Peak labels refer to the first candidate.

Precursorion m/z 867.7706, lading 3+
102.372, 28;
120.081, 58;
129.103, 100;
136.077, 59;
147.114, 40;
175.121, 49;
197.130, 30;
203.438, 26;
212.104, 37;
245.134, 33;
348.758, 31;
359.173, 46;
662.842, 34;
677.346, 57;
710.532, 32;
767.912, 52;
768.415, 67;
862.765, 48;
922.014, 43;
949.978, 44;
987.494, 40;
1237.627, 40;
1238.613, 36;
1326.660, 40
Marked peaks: 120.081 (immonium F) | 129.103 (y1-H2O) | 136.077 (immonium Y) | 147.114 (y1) | 212.104 (b2) | 359.173 (b3) | 662.842 (y12^2) | 767.912 (y14^2) | 768.415 (y14^2 iso1) | 1237.627 (y11)
Suggested sequence: NPFMTLYAEPISPLQHAWEAASK - 0.90
PTMs: none
Molecular formula: C120H177N29O34S
Intensity explained: 50%
Cleavages seen: 6 of 22
Protein's organism: Acididesulfobacillus acetoxydans
Observed mass: 2600.290 Da
Residues whose order the peaks leave open: N1-P2, M4-E9, P10-I11, P13-S22

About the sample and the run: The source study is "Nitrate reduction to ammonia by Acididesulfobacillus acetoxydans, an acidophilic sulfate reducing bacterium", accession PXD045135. The sample is from Acididesulfobacillus acetoxydans. Sample conditions: strain: DSM 29876; material: cells; medium: anoxic basal medium with glycerol and yeast extract; time: mid-exponential phase; treatment: nitrate as electron acceptor (20 mM nitrate). Protease used: trypsin. Peptides were fragmented with HCD and the spectra were recorded on Orbitrap Exploris 480.